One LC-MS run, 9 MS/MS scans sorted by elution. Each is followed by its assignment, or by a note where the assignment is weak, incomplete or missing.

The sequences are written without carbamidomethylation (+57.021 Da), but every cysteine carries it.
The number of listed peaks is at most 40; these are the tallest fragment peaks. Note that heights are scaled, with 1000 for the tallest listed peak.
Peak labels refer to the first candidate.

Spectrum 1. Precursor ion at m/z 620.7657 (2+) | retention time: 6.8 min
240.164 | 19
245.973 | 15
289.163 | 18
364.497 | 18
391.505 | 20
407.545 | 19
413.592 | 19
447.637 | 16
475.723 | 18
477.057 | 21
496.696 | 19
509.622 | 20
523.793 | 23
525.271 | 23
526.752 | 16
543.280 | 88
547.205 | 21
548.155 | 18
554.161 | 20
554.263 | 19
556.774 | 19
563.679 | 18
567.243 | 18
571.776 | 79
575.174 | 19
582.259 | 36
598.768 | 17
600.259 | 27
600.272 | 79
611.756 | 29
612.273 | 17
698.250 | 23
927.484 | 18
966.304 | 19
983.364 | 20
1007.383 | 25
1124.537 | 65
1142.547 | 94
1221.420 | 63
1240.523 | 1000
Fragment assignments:
ion	m/z
y5-18	525.271
y5	543.280
precursor-98^2	571.776
b6-98	600.272
precursor-18^2	611.756
b6	698.250
y9	983.364
b9	1007.383
precursor	1240.523
Ranked matches: {"RTEGSS[Phospho]PPDSK": "70%", "RTEGS[Phospho]SPPDSK": "20%"}
Too few site-determining ions to place the modification firmly.

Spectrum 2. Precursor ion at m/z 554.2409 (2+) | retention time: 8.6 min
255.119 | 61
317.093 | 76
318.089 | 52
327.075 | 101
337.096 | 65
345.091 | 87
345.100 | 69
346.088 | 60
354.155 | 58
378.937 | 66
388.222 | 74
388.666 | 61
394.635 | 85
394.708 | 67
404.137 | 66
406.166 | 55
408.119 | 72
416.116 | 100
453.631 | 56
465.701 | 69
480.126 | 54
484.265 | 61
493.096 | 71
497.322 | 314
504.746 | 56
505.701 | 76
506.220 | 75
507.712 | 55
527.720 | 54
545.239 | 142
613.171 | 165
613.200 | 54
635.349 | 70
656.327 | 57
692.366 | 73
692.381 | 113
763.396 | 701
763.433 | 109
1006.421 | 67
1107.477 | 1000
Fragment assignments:
ion	m/z
a2	317.093
b2-18	327.075
b2	345.091
y4-18	388.222
b3	416.116
precursor-18^2	545.239
b6-18	613.200
y8	692.366
y9	763.396
y10	1006.421
precursor	1107.477
Ranked matches: {"TY[Phospho]AGGTASATK": "90%"}
Elemental formula: C43H71N12O20P; Stretches of unproven order: G4-K11

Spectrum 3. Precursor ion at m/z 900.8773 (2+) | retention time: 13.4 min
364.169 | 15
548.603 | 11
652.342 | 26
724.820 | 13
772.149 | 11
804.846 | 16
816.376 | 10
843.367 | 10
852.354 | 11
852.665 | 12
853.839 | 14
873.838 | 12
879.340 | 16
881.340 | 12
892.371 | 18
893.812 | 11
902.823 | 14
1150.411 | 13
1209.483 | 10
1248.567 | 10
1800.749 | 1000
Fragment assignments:
ion	m/z
y3	364.169
b6	652.342
precursor-17^2	892.371
b10	1209.483
precursor	1800.749
Ranked matches: {"IHSGEKPY[Phospho]GCVECGK": "60%"}

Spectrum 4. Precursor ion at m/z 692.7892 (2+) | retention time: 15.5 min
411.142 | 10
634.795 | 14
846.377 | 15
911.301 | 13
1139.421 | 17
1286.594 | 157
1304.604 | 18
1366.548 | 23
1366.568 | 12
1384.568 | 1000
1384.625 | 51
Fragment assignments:
ion	m/z
b3	411.142
y7	846.377
b7	911.301
b9	1139.421
precursor	1384.568
Ranked matches: {"SRS[Phospho]QPCDLDAR": "45%", "S[Phospho]RSQPCDLDAR": "45%"}
Too few site-determining ions to place the modification firmly.

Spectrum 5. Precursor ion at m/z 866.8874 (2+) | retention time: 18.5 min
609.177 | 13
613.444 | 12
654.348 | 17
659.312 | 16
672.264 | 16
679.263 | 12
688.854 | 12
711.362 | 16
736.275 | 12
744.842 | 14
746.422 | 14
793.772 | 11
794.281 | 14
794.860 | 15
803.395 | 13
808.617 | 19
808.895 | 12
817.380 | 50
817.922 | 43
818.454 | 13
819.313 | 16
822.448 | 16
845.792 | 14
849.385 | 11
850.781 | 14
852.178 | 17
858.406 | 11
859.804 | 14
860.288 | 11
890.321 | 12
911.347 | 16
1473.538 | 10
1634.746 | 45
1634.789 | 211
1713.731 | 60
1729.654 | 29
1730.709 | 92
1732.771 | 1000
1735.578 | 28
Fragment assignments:
ion	m/z
y6	654.348
b5	679.263
y7	711.362
b14-98^2	744.842
b6	794.281
Ranked matches: {"NS[Phospho]IFHDIDGSVTGYK": "90%"}
Elemental formula: C73H110N19O28P; Stretches of unproven order: N1-H5, I7-D8, S10-K15

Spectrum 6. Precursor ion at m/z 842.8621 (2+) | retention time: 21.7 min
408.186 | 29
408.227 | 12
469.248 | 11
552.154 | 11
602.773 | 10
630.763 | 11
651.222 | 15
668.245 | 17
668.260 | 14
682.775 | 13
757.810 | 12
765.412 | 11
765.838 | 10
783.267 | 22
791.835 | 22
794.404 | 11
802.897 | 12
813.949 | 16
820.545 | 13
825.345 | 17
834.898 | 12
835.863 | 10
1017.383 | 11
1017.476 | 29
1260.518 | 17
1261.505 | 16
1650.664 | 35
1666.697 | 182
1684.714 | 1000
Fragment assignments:
ion	m/z
b5-17	408.186
y4	469.248
y10^2	630.763
b6-17	651.222
b6	668.245
b12-18^2	668.260
b7	783.267
b9	1017.383
y9	1017.476
y10	1260.518
precursor	1684.714
Ranked matches: {"GPNGVY[Phospho]DFSQAHNAK": "90%"}
Elemental formula: C70H102N21O26P; Stretches of unproven order: G1-V5, F8-S9, Q10-A11, H12-K15

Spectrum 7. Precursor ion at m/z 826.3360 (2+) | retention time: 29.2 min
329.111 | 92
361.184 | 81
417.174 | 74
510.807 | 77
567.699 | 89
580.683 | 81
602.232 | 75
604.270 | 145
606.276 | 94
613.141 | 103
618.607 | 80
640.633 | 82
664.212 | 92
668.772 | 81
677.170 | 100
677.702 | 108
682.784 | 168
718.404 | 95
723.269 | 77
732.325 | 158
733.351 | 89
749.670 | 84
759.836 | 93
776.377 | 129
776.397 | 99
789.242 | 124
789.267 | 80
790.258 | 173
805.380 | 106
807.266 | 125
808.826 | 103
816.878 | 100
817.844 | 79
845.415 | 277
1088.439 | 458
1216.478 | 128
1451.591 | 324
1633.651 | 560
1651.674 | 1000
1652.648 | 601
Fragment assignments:
ion	m/z
y3	361.184
b4-18	417.174
y5	604.270
y10^2	682.784
y6	732.325
b6-18	789.242
b6	807.266
y7	845.415
y8	1088.439
y11	1451.591
precursor	1651.674
Ranked matches: {"EASFEY[Phospho]LQNEGER": "99%"}
Elemental formula: C67H99N18O29P; Stretches of unproven order: E1-A2, F4-E5, N9-E10, G11-R13

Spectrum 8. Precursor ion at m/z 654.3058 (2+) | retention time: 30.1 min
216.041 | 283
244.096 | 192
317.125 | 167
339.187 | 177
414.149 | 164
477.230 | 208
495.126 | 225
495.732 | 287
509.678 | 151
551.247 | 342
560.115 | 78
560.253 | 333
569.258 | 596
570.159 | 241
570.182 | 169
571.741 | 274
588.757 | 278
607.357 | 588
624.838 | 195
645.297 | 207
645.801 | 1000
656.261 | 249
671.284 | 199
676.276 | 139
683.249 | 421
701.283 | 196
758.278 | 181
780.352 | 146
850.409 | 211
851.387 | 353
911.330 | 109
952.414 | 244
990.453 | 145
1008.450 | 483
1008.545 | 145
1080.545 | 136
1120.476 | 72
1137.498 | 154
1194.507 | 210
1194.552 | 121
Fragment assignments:
ion	m/z
Y(ph) immonium	216.041
y8-18^2	495.732
y9-18^2	560.253
y9^2	569.258
y10-18^2	588.757
y5	607.357
precursor-18^2	645.297
precursor-17^2	645.801
b6-18	683.249
b7	758.278
b9-18	952.414
y8-18	990.453
y8	1008.450
y9-17	1120.476
y9	1137.498
y10	1194.507
Ranked matches: {"IGEGTY[Phospho]GIVYR": "98%"}
Elemental formula: C56H87N14O20P; Stretches of unproven order: G4-Y6, I8-R11

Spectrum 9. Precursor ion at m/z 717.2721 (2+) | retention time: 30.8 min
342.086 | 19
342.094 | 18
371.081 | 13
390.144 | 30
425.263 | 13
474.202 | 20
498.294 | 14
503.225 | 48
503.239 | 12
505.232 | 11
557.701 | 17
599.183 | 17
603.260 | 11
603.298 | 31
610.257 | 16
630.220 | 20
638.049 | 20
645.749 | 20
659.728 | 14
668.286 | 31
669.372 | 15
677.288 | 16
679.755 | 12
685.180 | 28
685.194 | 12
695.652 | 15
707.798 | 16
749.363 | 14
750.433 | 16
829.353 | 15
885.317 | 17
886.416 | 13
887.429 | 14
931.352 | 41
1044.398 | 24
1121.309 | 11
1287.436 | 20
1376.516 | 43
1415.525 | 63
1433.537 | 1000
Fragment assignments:
ion	m/z
y2	390.144
y3	503.225
precursor-98^2	668.286
y9-18^2	679.755
b5	685.180
y5	749.363
y6	886.416
b8	1044.398
b9	1287.436
y9	1376.516
precursor	1433.537
Ranked matches: {"GSY[Phospho]CHFVLY[Phospho]K": "90%"}
Elemental formula: C60H86N14O21P2S; Stretches of unproven order: S2-C4, F6-V7

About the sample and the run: The sample is from Homo sapiens. Recorded for this sample: strain: HEK293T; material: cell lysate; extract: TiO2 phosphopeptide enrichment. The peptides result from digestion with trypsin.